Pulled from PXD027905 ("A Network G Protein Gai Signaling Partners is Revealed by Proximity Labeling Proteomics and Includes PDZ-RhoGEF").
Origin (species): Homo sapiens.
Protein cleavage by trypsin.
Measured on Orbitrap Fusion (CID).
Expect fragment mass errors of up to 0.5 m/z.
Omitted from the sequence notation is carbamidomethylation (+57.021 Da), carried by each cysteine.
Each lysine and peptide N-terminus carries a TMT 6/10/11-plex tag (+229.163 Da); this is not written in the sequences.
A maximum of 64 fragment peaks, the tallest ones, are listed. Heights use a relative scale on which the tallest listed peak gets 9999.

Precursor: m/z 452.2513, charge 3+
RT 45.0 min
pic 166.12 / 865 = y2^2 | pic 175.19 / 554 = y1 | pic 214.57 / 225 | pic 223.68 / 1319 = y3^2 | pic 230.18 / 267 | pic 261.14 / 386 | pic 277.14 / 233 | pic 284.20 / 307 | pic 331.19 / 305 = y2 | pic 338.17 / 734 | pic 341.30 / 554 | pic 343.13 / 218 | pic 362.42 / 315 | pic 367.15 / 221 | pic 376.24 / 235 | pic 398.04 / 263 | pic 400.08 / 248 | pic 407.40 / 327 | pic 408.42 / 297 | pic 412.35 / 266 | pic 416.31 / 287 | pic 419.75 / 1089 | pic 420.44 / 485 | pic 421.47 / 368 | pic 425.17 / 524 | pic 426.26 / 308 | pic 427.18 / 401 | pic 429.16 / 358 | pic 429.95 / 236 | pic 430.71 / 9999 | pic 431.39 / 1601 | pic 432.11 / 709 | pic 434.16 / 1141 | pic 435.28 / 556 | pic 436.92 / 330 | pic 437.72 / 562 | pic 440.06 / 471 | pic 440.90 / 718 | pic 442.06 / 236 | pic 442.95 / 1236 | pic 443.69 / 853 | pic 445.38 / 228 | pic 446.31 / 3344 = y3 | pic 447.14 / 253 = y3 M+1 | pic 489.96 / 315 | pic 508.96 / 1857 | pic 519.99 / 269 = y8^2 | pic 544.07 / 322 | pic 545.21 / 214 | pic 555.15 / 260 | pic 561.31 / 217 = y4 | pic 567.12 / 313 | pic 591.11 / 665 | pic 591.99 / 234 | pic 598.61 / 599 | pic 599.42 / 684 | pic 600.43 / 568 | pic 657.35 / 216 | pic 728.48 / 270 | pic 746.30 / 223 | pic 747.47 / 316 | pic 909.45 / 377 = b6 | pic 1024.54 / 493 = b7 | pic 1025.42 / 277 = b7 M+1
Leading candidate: SHLNLDDRR [near certain]
Precursor error: +0.3 ppm | Share of listed intensity explained: 19% | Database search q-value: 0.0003 | From protein: Polynucleotide 5'-hydroxyl-kinase NOL9 (NOL9, Q5SY16) | Organism: Homo sapiens | Neutral mass: 1353.732 Da | Stretches of unproven order: H2-L5